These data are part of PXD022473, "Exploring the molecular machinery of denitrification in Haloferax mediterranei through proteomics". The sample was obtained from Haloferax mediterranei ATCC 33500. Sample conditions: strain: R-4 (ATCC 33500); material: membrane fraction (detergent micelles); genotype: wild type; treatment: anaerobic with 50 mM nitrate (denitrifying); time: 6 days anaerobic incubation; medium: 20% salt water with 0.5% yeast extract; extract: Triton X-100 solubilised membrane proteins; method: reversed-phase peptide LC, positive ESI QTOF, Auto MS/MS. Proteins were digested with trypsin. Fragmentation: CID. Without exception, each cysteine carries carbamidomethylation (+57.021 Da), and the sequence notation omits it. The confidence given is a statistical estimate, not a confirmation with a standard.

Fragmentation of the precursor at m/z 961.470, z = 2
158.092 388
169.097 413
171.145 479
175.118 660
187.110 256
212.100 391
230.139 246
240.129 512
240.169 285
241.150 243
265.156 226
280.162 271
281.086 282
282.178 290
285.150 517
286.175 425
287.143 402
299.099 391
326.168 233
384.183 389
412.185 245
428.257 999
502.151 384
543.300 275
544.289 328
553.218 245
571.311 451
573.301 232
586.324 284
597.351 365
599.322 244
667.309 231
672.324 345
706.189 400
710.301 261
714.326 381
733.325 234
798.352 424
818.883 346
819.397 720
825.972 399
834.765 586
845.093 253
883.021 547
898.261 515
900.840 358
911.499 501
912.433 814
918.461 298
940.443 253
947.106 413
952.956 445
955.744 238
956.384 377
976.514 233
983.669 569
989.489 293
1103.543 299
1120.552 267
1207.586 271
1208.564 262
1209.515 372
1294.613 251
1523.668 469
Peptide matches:
  VSVLGDGSSMAVFEDPGVR, very strong
PTMs: none
Cleavages seen: 13 of 18
Residues whose order the peaks leave open: V1-S2, G5-D6, E14-D15, P16-V18
Identified fragments: 175.118: y1 +R; 428.257: y4 +PGV; 672.324: y6 +ED; 819.397: y7 +F; 918.461: y8 +V; 989.489: y9 +A; 1120.552: y10 +M; 1207.586: y11 +S; 1294.613: y12 +S; 1523.668: y15 +GDG; 818.883: y16^2 +L; 187.110: b2 +VS; 286.175: b3 +V; 571.311: b6 +LGD; 1103.543: b12; 158.092: y1-NH3; 667.309: y13-H2O^2; 169.097: b2-H2O; 952.956: parent-NH3^2